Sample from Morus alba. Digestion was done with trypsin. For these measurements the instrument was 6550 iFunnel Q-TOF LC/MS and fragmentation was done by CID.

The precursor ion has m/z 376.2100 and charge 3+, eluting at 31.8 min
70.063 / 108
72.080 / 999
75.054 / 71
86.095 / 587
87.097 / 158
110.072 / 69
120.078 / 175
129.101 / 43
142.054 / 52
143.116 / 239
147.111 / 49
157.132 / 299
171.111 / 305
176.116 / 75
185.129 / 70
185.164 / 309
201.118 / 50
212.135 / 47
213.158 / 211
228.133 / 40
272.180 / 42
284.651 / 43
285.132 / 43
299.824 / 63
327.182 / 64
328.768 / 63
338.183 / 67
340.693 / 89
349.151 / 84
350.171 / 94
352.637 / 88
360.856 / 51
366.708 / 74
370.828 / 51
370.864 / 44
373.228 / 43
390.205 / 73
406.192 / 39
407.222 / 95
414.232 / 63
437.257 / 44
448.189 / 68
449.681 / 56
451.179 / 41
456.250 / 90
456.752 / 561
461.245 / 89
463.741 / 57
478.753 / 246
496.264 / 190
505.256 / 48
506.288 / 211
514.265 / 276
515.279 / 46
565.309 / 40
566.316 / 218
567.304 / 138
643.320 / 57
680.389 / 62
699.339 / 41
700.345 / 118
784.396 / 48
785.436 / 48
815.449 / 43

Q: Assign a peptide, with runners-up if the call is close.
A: VAEFLASHPR
Posterior probability: 90%

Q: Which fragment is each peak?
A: 496.26 (y4), 567.30 (y5), 680.39 (y6), 340.69 (y6++), 414.23 (y7++), 478.75 (y8++), 514.27 (y9++), 171.11 (b2), 505.26 (y9-H2O++), 143.12 (a2), 185.13 (int LA), 390.21 (int EFL), 461.25 (int AEFL), 70.06 (immonium P), 72.08 (immonium V), 86.10 (immonium L/I), 110.07 (immonium H), 120.08 (immonium F)

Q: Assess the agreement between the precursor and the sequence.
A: From the calculated m/z, 376.2050, an error of +13.4 ppm follows.

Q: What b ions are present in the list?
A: b2.